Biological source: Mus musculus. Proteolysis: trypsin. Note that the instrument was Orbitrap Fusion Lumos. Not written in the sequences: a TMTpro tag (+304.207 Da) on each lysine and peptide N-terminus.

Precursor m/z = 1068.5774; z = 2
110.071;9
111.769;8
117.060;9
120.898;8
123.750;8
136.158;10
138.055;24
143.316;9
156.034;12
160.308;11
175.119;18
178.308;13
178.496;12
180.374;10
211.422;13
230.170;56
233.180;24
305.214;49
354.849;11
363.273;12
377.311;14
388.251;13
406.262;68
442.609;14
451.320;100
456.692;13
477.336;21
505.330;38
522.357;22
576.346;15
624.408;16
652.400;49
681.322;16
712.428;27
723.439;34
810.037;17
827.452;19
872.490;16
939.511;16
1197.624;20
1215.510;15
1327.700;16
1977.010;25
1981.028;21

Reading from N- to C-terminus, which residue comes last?
Residue: lysine (K).

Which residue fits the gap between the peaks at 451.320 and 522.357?
The difference is 71.037, which corresponds to alanine (A), residue mass 71.037.

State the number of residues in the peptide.
The peptide has 13 residues.

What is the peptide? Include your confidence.
TVFASEQELDW[+3.9949]AK, fairly high

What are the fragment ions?
305.214 = cleaved tag; 406.262 = b1; 451.320 = y1; 477.336 = a2; 505.330 = b2; 522.357 = y2; 624.408 = a3; 652.400 = b3; 712.428 = y3; 723.439 = b4; 827.452 = y4; 939.511 = b6

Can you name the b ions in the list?
b1, b2, b3, b4 and b6.

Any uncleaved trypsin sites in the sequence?
None were missed.

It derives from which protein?
Sideroflexin-2 (Sfxn2, Q925N2), residues 35 to 47.

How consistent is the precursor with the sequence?
Calculated m/z 1068.5771 implies an error of +0.3 ppm.